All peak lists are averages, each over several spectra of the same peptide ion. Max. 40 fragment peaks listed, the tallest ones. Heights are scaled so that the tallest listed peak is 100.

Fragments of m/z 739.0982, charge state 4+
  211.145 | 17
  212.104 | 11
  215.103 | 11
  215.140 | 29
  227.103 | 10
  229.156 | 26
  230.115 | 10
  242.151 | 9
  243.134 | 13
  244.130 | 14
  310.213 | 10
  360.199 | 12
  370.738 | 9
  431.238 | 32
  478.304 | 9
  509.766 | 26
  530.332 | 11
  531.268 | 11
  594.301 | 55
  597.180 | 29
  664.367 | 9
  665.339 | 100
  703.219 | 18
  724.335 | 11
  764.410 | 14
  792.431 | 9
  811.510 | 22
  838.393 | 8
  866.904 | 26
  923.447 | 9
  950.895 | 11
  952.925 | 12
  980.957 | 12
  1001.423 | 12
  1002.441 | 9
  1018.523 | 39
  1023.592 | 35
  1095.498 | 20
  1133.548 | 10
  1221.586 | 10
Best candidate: GEVPHDDYVQHLLNDLDNDVAYAQGR - fairly confident
PTMs: none; Calculated monoisotopic mass: 2952.3638 Da; Bond coverage: 8 of 25; Protein match: Heme chaperone HemW (hemW, P52062); Protein positions: 32-57; Species: Escherichia coli; Stretches of unproven order: G1-D15, N18-D19, Q24-R26
Explained peaks: 360.199 [y_3]; 431.238 [y_4]; 594.301 [y_5]; 665.339 [y_6]; 764.410 [y_7]; 866.904 [b_15^2]; 923.447 [b_16^2]; 980.957 [b_17^2]; 1095.498 [b_19^2]; 1221.586 [y_11]

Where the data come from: Organism of origin: Escherichia coli. Precursors were fragmented using HCD.